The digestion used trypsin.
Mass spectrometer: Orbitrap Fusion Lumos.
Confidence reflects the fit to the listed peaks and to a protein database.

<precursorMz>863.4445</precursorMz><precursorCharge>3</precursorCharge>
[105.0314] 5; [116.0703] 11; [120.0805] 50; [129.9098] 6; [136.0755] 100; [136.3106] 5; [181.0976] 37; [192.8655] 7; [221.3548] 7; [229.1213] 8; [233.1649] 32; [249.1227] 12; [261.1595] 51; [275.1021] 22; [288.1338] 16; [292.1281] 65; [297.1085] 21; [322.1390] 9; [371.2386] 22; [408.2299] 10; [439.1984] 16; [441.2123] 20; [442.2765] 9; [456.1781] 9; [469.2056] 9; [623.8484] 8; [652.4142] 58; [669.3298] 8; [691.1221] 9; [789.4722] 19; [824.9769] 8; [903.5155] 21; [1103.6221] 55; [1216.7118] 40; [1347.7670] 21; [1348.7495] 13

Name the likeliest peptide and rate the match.
YQFLADSDTSLMLSLNHPLAPVR
Match probability: 0.99

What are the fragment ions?
120.08: immonium F | 136.08: immonium Y | 233.16: int FL-CO | 261.16: int FL | 275.10: b2-NH3 | 292.13: b2 | 371.24: y3 | 439.20: b3 | 442.28: y4 | 652.41: y6 | 789.47: y7 | 824.98: y15++ | 903.52: y8 | 1103.62: y10 | 1216.71: y11 | 1347.77: y12

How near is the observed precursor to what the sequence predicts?
The calculated m/z equals 863.4441; accordingly, the error equals +0.5 ppm.

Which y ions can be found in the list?
y3, y4, y6, y7, y8, y10, y11, y12 and y15.

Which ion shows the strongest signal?
For m/z 136.0755, the assignment is immonium Y: the immonium ion of tyrosine.

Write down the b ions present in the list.
b2 and b3.